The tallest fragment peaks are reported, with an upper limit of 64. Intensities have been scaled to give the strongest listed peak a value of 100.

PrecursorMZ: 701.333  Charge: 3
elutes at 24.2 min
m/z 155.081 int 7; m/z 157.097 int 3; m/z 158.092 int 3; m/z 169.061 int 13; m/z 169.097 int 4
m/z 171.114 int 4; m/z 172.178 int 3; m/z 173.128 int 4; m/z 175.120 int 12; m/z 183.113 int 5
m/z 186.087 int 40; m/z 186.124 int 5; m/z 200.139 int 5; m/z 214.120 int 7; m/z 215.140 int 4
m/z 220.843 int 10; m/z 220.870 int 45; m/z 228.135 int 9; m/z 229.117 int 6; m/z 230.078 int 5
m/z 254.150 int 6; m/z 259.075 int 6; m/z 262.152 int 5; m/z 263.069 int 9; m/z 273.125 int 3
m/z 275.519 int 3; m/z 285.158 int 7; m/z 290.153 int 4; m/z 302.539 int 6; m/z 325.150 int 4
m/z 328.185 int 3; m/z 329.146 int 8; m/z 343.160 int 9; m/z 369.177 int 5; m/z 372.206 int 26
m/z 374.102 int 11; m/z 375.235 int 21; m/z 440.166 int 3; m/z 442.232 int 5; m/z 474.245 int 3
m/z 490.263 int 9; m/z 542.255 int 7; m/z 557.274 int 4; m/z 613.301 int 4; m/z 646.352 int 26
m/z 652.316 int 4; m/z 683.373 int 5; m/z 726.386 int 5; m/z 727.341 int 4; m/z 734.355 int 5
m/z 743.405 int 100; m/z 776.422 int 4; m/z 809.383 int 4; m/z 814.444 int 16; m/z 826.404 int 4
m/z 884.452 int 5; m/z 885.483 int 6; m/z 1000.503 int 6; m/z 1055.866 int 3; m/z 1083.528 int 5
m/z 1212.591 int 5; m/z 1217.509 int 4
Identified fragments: 175.120 (y1), 262.152 (y2), 375.235 (y3), 490.263 (y4), 646.352 (y6), 743.405 (y7), 372.206 (y7(2+)), 814.444 (y8), 885.483 (y9), 1000.503 (y10), 186.087 (b2), 285.158 (b3), 613.301 (b7), 727.341 (b8), 826.404 (b9), 1217.509 (b12), 726.386 (y7-17), 1212.591 (y12-64), 169.061 (b2-17), 325.150 (b4-17), 809.383 (b9-17), 158.092 (a2), 155.081 (int PG), 157.097 (int VG), 169.097 (int AP), 186.124 (int VN-28), 200.139 (int QV-28), 214.120 (int VN), 228.135 (int QV), 229.117 (int VE), 230.078 (int GGD), 254.150 (int PGV), 263.069 (int M[Oxidation]D), 328.185 (int VDL), 329.146 (int DVN), 343.160 (int NVE), 369.177 (int PGVD), 442.232 (int VNVE)
What it could be:
- GQVGGDVNVEM[Oxidation]DAAPGVDLSR - very high
Modifications: oxidation on M11
Formula: C85H140N26O34S
Calculated monoisotopic mass: 2100.9746 Da
Matched intensity: 73%
Protein: Keratin, type I cytoskeletal 14 (KRT14, P02533)
Location: 262-282
Species: Homo sapiens

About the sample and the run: Organism of origin: Toxoplasma gondii RH. Tachyzoites lysed in NP-40 buffer; anti-HA immunoprecipitation with protein A/G magnetic beads; short SDS-PAGE, in-gel trypsin digestion; LC-MS/MS on Q Exactive HF with HCD fragmentation. Recorded for this sample: strain: RH TIR1; material: tachyzoites grown in human foreskin fibroblasts; genotype: VMP1 auxin-inducible degron, HA-tagged; treatment: no auxin (IAA); time: 48 h post-infection; extract: anti-HA immunoprecipitate. Digestion was done with trypsin. Instrument used: Q Exactive HF. Fragmentation used: HCD.